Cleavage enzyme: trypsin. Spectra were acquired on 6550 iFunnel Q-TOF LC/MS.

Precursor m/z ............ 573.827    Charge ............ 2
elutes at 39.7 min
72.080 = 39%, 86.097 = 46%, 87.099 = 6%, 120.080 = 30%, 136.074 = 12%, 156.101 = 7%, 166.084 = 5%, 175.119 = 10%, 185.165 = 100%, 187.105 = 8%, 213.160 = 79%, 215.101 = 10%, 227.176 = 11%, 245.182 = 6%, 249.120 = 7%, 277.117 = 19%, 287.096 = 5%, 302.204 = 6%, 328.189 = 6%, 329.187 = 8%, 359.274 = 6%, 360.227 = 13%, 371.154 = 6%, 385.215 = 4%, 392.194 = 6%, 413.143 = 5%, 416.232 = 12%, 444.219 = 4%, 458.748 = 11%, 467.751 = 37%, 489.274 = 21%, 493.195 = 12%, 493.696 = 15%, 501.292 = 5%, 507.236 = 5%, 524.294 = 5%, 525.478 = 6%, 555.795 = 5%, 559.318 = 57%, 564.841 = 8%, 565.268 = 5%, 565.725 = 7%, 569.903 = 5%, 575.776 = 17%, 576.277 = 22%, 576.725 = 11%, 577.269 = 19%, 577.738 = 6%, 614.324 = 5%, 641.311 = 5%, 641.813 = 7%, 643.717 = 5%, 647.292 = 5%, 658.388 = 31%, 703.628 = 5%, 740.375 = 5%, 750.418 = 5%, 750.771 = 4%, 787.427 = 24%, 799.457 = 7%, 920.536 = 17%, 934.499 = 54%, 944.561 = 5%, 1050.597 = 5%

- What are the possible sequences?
  VLFEVGEVVR (99%)

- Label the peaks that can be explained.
  175.12 [y1], 559.32 [y5], 658.39 [y6], 787.43 [y7], 934.50 [y8], 467.75 [y8^2+], 524.29 [y9^2+], 213.16 [b2], 360.23 [b3], 489.27 [b4], 385.22 [y7-H2O^2+], 458.75 [y8-H2O^2+], 185.17 [a2], 277.12 [int. FE], 328.19 [int. EVV], 72.08 [immonium V], 86.10 [immonium L/I], 120.08 [immonium F], 87.10 [immonium L/I isotope]

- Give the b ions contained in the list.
  b2, b3 and b4.